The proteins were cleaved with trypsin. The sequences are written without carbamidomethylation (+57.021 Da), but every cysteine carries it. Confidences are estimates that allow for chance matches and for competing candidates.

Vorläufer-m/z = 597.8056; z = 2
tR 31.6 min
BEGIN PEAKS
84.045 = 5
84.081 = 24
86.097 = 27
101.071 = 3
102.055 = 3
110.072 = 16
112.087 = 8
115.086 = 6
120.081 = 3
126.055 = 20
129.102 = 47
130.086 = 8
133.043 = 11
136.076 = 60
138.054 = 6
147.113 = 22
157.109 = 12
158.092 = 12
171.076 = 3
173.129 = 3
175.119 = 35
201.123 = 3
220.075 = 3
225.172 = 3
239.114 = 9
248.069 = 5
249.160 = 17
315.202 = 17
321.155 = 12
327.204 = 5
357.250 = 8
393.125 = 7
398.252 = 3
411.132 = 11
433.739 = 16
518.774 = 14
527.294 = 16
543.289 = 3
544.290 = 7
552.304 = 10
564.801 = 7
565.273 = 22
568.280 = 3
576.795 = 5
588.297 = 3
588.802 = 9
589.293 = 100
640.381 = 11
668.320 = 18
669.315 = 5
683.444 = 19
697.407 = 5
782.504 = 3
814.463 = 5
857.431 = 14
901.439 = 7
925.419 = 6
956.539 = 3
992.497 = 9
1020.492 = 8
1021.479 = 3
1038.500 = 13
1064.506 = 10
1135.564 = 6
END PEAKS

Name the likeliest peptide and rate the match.
RLQEIGCYR
Posterior probability: 99%

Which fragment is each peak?
mz,ion
84.045,imm. E-18
86.097,imm. L/I
101.071,imm. Q
102.055,imm. E
112.087,imm. R-17
133.043,imm. C(cam)
136.076,imm. Y
157.109,y1-18
158.092,y1-17
175.119,y1
321.155,y2-17
398.252,b3
527.294,b4
588.802,prec-18^2
589.293,prec-17^2
640.381,b5
668.320,y5
697.407,b6
857.431,b7
925.419,y7
992.497,a8
1020.492,b8
1021.479,y8-17
1038.500,y8

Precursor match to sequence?
With a calculated m/z of 597.8060, the error comes to -0.7 ppm.

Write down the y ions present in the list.
y1, y5, y7 and y8.

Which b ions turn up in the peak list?
b3, b4, b5, b6, b7 and b8.